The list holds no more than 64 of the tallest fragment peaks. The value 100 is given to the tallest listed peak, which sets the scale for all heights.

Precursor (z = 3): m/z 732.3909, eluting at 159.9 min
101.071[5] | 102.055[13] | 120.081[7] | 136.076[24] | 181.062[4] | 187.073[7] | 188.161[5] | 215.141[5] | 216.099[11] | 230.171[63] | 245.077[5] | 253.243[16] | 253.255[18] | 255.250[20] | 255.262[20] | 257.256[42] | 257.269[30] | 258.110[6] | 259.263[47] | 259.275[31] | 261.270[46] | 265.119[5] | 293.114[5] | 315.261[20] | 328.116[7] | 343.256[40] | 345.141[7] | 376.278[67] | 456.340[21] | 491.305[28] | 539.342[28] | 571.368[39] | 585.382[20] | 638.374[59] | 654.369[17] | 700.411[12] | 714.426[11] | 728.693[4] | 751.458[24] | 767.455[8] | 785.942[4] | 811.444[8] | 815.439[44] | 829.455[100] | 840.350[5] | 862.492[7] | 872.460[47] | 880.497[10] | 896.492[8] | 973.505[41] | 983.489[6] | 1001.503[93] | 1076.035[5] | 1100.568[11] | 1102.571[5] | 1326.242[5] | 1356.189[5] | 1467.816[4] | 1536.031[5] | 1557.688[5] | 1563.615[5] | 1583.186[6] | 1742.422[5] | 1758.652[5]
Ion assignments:
- y1, 376.278
- y2, 491.305
- y3, 638.374
- y4, 751.458
- y5, 880.497
- b1, 343.256
- b2, 456.340
- b3, 571.368
- b4, 700.411
- b5, 815.439
- b6, 872.460
- b7, 1001.503
- b8, 1100.568
- y5-H2O, 862.492
- b7-H2O, 983.489
- a1, 315.261
- a7, 973.505
- GE internal, 187.073
- SQ internal, 216.099
- DE internal, 245.077
- QE internal, 258.110
- SQE internal, 345.141
- Imm-Q, 101.071
- Imm-E, 102.055
- Imm-F, 120.081
- tag ion, 230.171
Top candidate: [+229.1629]-ILDEDGEVSQELFDK[+229.1629], probability 0.99
Modifications: a TMT 6/10/11-plex tag on the N-terminus and a TMT 6/10/11-plex tag on K15 | Calculated monoisotopic mass: 2194.1411 Da | Mass error: +4.5 ppm | Share of listed intensity explained: 54% | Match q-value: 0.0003 | Measured neutral mass: 2194.151 Da | Order not shown by the fragments: S9-Q10

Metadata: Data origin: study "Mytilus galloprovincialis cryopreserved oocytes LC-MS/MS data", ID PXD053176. Sampled organism(s): Mytilus galloprovincialis. Sample conditions: material: oocytes; multiplexed conditions: seawater control, DMSO 1.5 M, ethylene glycol 1.5 M, each cryoprotectant with flash freezing or monitored slow freezing; fraction: 3. Digestion protease: trypsin. The measurements were made on LTQ Orbitrap Elite.